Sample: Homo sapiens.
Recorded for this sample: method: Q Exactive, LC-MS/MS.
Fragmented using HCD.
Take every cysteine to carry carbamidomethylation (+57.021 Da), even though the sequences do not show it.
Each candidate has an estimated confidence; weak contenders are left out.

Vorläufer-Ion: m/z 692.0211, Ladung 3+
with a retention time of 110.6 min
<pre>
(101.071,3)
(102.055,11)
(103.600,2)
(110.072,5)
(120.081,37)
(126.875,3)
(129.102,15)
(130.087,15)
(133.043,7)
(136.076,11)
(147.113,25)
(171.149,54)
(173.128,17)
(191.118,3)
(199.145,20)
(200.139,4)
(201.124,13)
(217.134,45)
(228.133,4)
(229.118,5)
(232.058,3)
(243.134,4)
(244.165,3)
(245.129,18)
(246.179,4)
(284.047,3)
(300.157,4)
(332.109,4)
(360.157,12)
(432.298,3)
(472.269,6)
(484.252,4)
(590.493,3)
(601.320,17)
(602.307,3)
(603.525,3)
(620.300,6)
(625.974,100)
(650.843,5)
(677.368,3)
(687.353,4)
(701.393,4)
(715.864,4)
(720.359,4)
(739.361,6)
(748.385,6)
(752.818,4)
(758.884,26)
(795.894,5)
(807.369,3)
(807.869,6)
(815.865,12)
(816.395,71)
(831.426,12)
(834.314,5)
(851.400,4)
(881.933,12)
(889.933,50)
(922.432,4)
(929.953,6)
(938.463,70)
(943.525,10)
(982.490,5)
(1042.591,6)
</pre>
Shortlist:
  VVPFDSEEEVIERANNVK, probability 99%
Formula: C90H144N24O32; Monoisotopic mass: 2073.0378 Da; Source protein: 2-aminomuconic semialdehyde dehydrogenase (ALDH8A1, Q9H2A2); Position in protein: 399-416; Species: Homo sapiens; Precursor neutral mass: 2073.041 Da
Fragment ions:
<pre>
(101.071,3) = none
(102.055,11) = imm(E)
(103.600,2) = none
(110.072,5) = none
(120.081,37) = imm(F)
(126.875,3) = none
(129.102,15) = y1-H2O
(130.087,15) = y1-NH3
(133.043,7) = none
(136.076,11) = none
(147.113,25) = y1
(171.149,54) = a2
(173.128,17) = none
(191.118,3) = none
(199.145,20) = b2
(200.139,4) = none
(201.124,13) = int(EV-CO)
(217.134,45) = int(PF-CO)
(228.133,4) = none
(229.118,5) = int(EV)
(232.058,3) = none
(243.134,4) = int(IE)
(244.165,3) = none
(245.129,18) = int(PF)
(246.179,4) = y2
(284.047,3) = none
(300.157,4) = none
(332.109,4) = int(DSE)
(360.157,12) = int(PFD)
(432.298,3) = none
(472.269,6) = y8^2+
(484.252,4) = none
(590.493,3) = none
(601.320,17) = none
(602.307,3) = none
(603.525,3) = none
(620.300,6) = none
(625.974,100) = y16^3+
(650.843,5) = y11^2+
(677.368,3) = none
(687.353,4) = none
(701.393,4) = y6
(715.864,4) = none
(720.359,4) = none
(739.361,6) = none
(748.385,6) = none
(752.818,4) = none
(758.884,26) = y13^2+
(795.894,5) = none
(807.369,3) = none
(807.869,6) = y14-NH3^2+
(815.865,12) = none
(816.395,71) = y14^2+
(831.426,12) = none
(834.314,5) = none
(851.400,4) = none
(881.933,12) = none
(889.933,50) = y15^2+
(922.432,4) = none
(929.953,6) = y16-NH3^2+
(938.463,70) = y16^2+
(943.525,10) = y8
(982.490,5) = none
(1042.591,6) = y9
</pre>